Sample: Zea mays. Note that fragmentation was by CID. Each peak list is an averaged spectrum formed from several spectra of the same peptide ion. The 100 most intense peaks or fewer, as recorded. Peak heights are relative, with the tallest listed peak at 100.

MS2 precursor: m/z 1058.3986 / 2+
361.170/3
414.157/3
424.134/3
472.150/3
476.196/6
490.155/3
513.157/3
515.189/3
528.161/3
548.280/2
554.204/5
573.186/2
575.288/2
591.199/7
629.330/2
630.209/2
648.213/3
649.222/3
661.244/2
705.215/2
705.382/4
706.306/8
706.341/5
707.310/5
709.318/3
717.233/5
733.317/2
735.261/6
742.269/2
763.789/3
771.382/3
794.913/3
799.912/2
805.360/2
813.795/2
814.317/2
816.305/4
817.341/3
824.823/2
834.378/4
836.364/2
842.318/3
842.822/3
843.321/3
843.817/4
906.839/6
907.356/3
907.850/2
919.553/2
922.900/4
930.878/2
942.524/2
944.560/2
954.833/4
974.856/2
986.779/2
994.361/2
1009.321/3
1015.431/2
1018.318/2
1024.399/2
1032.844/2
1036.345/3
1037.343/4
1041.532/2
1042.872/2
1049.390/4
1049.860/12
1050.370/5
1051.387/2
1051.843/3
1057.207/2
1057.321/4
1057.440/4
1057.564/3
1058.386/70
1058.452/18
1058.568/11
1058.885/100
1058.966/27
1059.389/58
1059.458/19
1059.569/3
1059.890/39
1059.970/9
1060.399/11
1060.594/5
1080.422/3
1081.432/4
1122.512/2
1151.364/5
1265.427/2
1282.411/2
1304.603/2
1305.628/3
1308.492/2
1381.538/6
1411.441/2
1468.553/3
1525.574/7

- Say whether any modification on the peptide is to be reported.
  Yes. Modification list: deamidation on N9.

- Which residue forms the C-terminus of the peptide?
  Arginine, R.

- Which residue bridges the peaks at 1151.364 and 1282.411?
  Here the gap is 131.047, a match for methionine (M) with its residue mass of 131.040.

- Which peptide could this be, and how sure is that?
  GDMEGTGSN(deam)GEDMQMVDDAR (confidence 0.99)

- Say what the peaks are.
  - y3+, 361.17
- y4+, 476.20
- y5+, 575.29
- y6+, 706.31
- y7+, 834.38
- y9+, 1080.42
- y12+, 1381.54
- y13+, 1468.55
- y14+, 1525.57
- y15++, 813.80
- y16++, 842.32
- y17++, 906.84
- b5+, 490.16
- b6+, 591.20
- b7+, 648.21
- b8+, 735.26
- b11+, 1036.35
- b12+, 1151.36
- b13+, 1282.41
- y7-NH3+, 817.34
- b5-H2O+, 472.15
- b6-H2O+, 573.19
- b7-H2O+, 630.21
- b8-H2O+, 717.23
- b11-H2O+, 1018.32
- b13-NH3+, 1265.43
- prec-H2O++, 1049.39
- prec-NH3++, 1049.86
- prec++, 1058.39
- y6+ isotope, 707.31
- y16++ isotope, 842.82
- y16++ 2nd isotope, 843.32
- y16++ 3rd isotope, 843.82
- y17++ isotope, 907.36
- y17++ 2nd isotope, 907.85
- prec-NH3++ isotope, 1050.37
- prec++ isotope, 1058.89
- prec++ 2nd isotope, 1059.39
- prec++ 3rd isotope, 1059.89

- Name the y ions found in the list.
  y3, y4, y5, y6, y7, y9, y12, y13, y14, y15, y16 and y17.